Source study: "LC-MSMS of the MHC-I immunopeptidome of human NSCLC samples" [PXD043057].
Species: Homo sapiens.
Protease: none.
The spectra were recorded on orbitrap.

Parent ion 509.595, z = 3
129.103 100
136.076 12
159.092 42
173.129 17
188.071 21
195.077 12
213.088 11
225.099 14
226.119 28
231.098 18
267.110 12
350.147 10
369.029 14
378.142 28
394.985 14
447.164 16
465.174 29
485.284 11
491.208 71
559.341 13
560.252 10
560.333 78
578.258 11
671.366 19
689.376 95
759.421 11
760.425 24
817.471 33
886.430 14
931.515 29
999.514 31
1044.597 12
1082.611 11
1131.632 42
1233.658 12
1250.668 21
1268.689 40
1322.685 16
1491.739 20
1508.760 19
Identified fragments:
- 560.333: y4
- 689.376: y5
- 817.471: y6
- 931.515: y7
- 1044.597: y8
- 1131.632: y9
- 1268.689: y10
- 1322.685: b11
- 671.366: y5-H2O
- 378.142: b3-H2O
- 465.174: b4-H2O
- 578.258: b5-H2O
- 231.098: a2
- 225.099: internal HS
- 267.110: internal EH
- 485.284: internal KEAR
- 159.092: W immonium
Best match: EEHSLNKEARKW
Estimated confidence: almost certain, 99%
Modified residues: none; Formula: C66H103N21O21; Backbone bonds with an ion: 8 of 11; Source protein: F-BAR and double SH3 domains protein 2 (FCHSD2, O94868); Residues: 320-331; Organism: Homo sapiens; Observed mass: 1525.763 Da; Stretches of unproven order: A9-K11